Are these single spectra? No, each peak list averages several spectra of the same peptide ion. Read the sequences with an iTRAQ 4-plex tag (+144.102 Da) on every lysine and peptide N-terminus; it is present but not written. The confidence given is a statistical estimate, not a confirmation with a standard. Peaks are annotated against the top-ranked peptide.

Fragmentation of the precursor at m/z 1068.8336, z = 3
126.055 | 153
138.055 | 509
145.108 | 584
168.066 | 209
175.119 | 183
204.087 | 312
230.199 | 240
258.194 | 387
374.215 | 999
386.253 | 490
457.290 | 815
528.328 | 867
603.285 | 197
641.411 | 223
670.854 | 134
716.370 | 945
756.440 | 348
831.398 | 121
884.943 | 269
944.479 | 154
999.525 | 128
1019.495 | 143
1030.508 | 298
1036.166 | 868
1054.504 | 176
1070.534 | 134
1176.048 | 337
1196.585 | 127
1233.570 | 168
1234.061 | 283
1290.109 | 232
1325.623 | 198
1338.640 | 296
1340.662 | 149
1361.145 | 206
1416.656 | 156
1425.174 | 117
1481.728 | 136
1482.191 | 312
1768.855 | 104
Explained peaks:
y1	175.12
y4	374.22
y7	603.29
y8	716.37
y9	831.40
y10	944.48
b1	258.19
b2	386.25
b3	457.29
b4	528.33
b5	641.41
b6	756.44
b8	999.53
b12 2+	670.85
b16 2+	884.94
y15-H3PO4	1338.64
y23-H3PO4 2+	1054.50
y25-H3PO4 2+	1176.05
y27-H3PO4 2+	1290.11
y28-H3PO4 2+	1325.62
y29-H3PO4 2+	1361.15
y30-H3PO4 2+	1425.17
a1	230.20
parent-H3PO4 3+	1036.17
whole tag	145.11
Top candidate: LQAALDNEAGGRPAMEPGNGS[Phospho]LDLGGDAAGR, probability 0.99
Formula: C125[13C]3H211N41[15N]O50PS | Calculated monoisotopic mass: 3203.4789 Da | Intensity explained: 75% | Bonds covered: 15 of 30 | Source protein: Heterogeneous nuclear ribonucleoprotein U (Hnrnpu, Q8VEK3) | Order taken from the database: N7-E8, A9-R12, P13-E16, P17-S21, G25-D27, A28-G30

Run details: In terms of species, the sample is from Mus musculus. Fragmentation: HCD.